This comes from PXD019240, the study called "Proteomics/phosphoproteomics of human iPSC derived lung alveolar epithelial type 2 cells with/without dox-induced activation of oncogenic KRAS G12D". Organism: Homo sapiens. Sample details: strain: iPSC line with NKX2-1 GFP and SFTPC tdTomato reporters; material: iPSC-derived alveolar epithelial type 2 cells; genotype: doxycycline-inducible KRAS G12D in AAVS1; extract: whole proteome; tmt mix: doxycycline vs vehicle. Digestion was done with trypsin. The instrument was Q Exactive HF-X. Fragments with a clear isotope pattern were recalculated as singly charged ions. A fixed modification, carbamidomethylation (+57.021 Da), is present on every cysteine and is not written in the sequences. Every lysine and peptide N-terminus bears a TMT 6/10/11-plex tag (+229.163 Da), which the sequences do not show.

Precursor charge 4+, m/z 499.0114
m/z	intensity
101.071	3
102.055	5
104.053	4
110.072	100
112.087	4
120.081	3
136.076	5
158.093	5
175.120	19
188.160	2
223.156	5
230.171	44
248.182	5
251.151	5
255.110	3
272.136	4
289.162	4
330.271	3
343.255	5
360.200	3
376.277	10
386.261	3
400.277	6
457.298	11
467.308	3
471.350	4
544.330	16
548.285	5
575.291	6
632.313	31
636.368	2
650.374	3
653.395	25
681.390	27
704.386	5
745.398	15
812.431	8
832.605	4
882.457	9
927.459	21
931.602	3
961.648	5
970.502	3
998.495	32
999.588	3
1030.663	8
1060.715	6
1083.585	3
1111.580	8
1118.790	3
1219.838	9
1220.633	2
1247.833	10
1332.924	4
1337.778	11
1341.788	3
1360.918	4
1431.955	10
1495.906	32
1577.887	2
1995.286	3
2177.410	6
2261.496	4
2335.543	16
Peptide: LNSHMN(deam)ALHLGSQANR
P(correct): 0.99
Modified residues: deamidation on N6
Formula: C80[13C]4H138N27[15N]O26S
Error: +0.1 ppm
Matched intensity: 66%
Cleavages seen: 14 of 15
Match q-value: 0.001
Species: Homo sapiens
Observed mass: 1992.016 Da
Order taken from the database: S12-Q13
Fragment ions: imm Q 101.071, imm M 104.053, imm H 110.072, imm R-NH3 112.087, y1-NH3 158.093, y1 175.120, int LH-CO 223.156, cleaved tag 230.171, int LH 251.151, y2-NH3 272.136, y2 289.162, b1 343.255, y3 360.200, b2 457.298, b3 544.330, y5 575.291, y6 632.313, a4 653.395, b4 681.390, y7 745.398, b5 812.431, y8 882.457, b6 927.459, a7 970.502, b7 998.495, a8 1083.585, b8 1111.580